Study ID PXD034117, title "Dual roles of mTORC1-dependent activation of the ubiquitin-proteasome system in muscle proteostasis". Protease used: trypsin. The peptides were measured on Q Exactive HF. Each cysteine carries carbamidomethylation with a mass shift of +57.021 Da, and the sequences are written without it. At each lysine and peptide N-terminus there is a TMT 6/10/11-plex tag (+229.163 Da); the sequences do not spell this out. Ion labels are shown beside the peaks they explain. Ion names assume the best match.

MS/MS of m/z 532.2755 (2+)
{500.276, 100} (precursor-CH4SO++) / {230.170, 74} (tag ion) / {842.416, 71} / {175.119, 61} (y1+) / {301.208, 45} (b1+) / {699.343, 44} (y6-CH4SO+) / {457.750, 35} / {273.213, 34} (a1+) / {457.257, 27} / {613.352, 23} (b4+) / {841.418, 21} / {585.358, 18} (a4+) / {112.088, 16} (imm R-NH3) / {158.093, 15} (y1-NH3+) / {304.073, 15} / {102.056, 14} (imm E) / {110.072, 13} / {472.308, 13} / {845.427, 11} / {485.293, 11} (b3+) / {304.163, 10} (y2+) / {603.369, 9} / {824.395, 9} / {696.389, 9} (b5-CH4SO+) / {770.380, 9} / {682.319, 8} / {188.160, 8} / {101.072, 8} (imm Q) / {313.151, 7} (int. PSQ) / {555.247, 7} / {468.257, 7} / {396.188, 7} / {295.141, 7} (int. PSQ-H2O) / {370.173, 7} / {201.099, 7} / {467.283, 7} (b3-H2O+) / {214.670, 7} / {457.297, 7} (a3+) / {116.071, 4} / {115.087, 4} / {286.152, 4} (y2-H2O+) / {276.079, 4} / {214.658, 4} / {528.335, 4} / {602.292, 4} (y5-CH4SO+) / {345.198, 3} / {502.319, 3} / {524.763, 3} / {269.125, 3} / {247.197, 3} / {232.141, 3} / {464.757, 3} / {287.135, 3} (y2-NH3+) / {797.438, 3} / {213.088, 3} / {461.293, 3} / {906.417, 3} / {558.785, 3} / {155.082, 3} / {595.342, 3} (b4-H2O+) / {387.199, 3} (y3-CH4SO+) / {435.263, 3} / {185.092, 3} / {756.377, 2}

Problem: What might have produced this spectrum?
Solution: APSQM(+15.99)ER 0.98

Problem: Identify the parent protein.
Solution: Protein S100-A9 (S100a9, P31725), residues 5 to 11.

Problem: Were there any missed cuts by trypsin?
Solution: No site was missed.